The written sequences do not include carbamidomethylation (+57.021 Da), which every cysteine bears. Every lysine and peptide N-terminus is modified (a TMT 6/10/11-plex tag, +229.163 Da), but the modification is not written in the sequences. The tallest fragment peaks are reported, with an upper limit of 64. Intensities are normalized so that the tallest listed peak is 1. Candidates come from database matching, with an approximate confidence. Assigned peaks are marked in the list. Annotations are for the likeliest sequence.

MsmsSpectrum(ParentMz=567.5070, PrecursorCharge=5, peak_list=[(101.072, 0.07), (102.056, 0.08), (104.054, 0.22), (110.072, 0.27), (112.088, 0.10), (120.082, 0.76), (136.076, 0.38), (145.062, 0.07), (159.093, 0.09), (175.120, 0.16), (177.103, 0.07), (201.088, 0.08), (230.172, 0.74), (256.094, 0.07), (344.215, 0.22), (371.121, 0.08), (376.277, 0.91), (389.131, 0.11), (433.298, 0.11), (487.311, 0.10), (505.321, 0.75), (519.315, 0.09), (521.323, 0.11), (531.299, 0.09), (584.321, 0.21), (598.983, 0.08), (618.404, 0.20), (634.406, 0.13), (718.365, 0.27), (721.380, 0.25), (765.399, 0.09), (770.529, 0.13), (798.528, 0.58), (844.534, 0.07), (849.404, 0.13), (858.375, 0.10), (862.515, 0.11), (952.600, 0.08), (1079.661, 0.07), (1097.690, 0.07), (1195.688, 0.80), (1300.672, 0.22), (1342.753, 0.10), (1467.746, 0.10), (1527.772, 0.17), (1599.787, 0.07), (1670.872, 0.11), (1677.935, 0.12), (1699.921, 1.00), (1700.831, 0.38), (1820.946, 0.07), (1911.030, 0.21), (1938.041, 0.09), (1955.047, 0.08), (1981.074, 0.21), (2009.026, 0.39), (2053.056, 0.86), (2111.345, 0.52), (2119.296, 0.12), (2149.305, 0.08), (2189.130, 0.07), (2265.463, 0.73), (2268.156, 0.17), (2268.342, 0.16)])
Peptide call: no confident match

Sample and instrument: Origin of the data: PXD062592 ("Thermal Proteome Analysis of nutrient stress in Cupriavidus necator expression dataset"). Species sampled: Cupriavidus necator H16. Sample conditions: strain: H16; material: cells. The proteins underwent trypsin digestion. Tandem mass spectra were obtained on Q Exactive. The software merged each recognised isotope cluster into one peak at charge 1.